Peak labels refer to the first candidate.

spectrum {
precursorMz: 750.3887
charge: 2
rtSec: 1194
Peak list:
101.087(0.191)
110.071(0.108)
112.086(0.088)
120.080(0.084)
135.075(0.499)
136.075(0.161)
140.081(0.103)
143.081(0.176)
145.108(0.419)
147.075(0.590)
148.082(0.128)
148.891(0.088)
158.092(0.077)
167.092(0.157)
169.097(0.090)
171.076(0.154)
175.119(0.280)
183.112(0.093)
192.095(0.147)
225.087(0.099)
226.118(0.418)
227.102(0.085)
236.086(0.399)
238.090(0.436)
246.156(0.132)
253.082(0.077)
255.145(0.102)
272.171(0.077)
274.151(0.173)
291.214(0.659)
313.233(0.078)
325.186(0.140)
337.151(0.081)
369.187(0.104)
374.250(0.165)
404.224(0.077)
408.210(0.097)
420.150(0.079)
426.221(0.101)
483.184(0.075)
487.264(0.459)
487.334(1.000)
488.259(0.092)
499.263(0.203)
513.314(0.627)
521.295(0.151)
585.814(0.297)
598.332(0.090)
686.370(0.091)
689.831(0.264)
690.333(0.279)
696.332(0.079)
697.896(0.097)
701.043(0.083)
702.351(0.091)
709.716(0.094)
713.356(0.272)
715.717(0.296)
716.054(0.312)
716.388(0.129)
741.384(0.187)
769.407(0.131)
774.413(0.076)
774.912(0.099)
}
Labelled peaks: 175.12 y1; 272.17 y2; 487.26 y4; 713.36 y6; 426.22 b2; 686.37 b4; 158.09 y1-17; 255.15 y2-17; 369.19 y3-17; 696.33 y6-17; 408.21 b2-18; 521.30 b3-18; 769.41 b5-18; 741.38 p-18^2+; 110.07 imm. H; 112.09 imm. R-17; 120.08 imm. F; 145.11 intact tag
ID: (+144.10)-H(+57.02)SIFTPETNPR, 75%
Measured neutral mass: 1498.763 Da

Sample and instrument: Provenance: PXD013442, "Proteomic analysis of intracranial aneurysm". Sample origin: Homo sapiens. The study examines the proteomic basis of intracranial aneurysm formation, rupture and subsequent cerebral vasospasm. Pooled brain vessel tissue and serum from three patient subgroups with intracranial aneurysm and a control group without cerebrovascular disorder were compared by iTRAQ labelling, with each run holding all four groups. Conditions of this sample: material: brain vessel tissue; groups in itraq mix: control and three intracranial aneurysm subgroups (pooled). enzyme=trypsin. Instrument = LTQ Orbitrap; fragmentation = HCD.